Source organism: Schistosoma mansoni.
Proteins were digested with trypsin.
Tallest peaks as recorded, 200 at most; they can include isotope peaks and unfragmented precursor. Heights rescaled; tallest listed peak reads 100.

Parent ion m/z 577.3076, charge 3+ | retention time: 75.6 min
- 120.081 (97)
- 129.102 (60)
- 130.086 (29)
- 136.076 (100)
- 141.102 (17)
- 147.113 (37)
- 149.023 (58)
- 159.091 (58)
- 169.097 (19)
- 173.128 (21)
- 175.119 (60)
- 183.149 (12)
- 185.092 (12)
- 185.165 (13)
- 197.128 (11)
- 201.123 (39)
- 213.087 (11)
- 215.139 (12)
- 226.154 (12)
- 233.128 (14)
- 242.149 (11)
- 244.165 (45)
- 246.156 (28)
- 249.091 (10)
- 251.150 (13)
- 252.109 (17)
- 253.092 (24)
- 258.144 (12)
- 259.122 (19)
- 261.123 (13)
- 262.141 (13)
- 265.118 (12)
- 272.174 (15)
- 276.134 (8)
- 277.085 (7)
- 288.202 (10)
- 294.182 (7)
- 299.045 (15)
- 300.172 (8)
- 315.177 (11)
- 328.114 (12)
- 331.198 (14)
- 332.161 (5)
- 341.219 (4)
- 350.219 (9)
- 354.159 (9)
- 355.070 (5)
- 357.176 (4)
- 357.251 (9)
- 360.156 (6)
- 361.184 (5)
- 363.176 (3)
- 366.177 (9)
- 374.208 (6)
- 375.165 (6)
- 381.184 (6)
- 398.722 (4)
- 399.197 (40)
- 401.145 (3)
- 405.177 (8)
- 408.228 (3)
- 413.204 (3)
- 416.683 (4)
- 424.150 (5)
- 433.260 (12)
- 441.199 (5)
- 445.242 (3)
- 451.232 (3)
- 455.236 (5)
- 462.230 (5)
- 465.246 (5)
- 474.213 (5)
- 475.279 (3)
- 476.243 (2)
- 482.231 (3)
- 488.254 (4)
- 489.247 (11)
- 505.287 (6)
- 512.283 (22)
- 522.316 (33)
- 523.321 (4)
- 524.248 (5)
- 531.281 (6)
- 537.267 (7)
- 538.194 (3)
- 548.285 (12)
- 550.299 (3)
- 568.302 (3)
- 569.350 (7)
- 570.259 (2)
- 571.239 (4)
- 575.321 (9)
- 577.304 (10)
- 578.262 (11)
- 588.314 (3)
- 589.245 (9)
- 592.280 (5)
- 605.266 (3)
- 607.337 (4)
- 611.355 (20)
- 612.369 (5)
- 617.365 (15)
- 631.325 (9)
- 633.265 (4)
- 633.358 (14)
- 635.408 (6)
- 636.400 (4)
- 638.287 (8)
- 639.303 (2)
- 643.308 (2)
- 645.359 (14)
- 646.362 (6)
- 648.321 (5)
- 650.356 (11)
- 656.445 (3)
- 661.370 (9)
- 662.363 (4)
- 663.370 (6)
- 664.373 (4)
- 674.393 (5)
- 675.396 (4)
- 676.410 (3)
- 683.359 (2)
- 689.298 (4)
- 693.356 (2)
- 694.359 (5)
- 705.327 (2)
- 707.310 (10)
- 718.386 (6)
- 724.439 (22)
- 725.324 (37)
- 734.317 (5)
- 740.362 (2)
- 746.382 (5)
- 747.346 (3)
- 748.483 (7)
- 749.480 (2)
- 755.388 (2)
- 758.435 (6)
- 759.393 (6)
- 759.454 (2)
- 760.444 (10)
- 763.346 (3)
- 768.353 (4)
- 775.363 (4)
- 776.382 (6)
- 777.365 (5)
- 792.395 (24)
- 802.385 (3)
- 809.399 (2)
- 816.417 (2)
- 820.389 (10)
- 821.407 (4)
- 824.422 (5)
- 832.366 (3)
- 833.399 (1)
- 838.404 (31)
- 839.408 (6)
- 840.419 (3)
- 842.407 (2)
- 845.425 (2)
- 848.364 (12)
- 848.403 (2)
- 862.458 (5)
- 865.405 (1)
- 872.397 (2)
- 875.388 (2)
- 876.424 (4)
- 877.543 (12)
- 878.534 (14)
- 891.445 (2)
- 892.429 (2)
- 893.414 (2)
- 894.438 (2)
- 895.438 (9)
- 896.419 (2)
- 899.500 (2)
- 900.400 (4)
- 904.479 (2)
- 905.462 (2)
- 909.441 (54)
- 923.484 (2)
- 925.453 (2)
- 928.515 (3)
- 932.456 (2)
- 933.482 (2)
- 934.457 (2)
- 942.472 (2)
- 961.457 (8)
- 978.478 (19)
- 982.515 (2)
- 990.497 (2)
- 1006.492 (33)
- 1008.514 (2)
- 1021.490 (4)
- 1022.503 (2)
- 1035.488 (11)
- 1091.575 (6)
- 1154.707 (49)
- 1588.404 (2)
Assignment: HNKPDDLWIVIHDK (0.99)
Mods: none
Backbone bonds with an ion: 10 of 13
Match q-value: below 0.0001
Precursor neutral mass: 1728.901 Da
Order not shown by the fragments: H1-N2, K3-D5
Peak assignments: 129.102 y1-H2O, 130.086 y1-NH3, 147.113 y1, 159.091 imm W, 252.109 b2, 262.141 y2, 354.159 b6++, 363.176 b3-NH3, 381.184 y3-H2O, 399.197 y3, 512.283 y4, 577.304 parent+++, 592.280 b5, 611.355 y5, 689.298 b6-H2O, 707.310 b6, 724.439 y6, 792.395 b13++, 802.385 b7-H2O, 820.389 b7, 978.478 a8, 1006.492 b8